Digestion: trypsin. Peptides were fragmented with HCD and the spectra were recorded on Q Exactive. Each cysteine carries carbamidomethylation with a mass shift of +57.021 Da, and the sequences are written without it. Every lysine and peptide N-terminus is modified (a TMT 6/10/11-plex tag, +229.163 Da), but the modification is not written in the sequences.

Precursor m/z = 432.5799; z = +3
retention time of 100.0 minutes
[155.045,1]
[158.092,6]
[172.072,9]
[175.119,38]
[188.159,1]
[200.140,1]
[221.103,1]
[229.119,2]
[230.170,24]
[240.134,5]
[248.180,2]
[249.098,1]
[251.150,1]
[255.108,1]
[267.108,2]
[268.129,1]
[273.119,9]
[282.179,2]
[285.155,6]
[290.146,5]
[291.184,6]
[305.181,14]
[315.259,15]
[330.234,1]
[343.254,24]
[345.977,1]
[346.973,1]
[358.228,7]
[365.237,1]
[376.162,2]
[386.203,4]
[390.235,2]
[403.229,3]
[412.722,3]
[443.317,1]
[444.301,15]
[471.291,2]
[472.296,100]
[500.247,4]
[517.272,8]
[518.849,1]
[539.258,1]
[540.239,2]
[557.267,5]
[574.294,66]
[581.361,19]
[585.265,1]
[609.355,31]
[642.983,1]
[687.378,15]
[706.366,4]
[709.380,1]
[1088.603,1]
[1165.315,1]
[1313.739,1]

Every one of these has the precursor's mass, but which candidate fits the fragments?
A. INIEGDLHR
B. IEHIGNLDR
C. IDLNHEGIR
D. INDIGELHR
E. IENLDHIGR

IEHIGNLDR, listed as B.

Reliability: confident, 99%
Ion assignments: y1-NH3 = 158.092, int. GN = 172.072, y1 = 175.119, int. LD = 229.119, whole tag = 230.170, int. EH-H2O = 249.098, int. HI = 251.150, int. EH = 267.108, y2-NH3 = 273.119, int. IGN = 285.155, y2 = 290.146, b3++ = 305.181, a1 = 315.259, b1 = 343.254, y3-NH3 = 386.203, b5++ = 390.235, y3 = 403.229, y7++ = 412.722, a2 = 444.301, b2 = 472.296, y4-NH3 = 500.247, y4 = 517.272, y5-NH3 = 557.267, y5 = 574.294, a3 = 581.361, b3 = 609.355, y6 = 687.378